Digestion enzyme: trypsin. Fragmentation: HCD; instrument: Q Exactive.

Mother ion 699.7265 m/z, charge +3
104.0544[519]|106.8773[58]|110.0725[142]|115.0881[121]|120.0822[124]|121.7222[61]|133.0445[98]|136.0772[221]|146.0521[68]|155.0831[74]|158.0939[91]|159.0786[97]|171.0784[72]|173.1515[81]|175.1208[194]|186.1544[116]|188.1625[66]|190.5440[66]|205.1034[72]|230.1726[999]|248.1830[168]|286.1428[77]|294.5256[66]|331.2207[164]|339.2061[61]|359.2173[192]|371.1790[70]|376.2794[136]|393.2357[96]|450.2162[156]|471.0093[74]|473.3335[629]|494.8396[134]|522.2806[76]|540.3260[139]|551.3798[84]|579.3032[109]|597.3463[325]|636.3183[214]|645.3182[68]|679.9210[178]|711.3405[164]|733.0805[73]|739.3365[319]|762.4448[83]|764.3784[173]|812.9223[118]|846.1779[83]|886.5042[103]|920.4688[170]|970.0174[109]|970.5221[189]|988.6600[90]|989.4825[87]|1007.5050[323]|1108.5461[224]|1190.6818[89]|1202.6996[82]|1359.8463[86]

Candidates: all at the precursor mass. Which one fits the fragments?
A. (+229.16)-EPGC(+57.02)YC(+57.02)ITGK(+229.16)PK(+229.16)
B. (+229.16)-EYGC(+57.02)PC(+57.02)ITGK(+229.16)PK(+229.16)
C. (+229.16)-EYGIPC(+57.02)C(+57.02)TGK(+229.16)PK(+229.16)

Candidate B: (+229.16)-EYGC(+57.02)PC(+57.02)ITGK(+229.16)PK(+229.16). b and y ions with a match: 7 for A, 11 for B and 8 for C.

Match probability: 99%
Marked peaks: 133.0445: imm. C(cam) | 136.0772: imm. Y | 230.1726: whole tag | 331.2207: a1 | 359.2173: b1 | 371.1790: internal-PC(+57.02)I | 376.2794: y1 | 473.3335: y2 | 494.8396: y5++ | 522.2806: b2 | 551.3798: y6++ | 579.3032: b3 | 679.9210: y8++ | 711.3405: a4 | 739.3365: b4 | 812.9223: b10++ | 886.5042: internal-PC(+57.02)ITGK(+229.16) | 988.6600: y5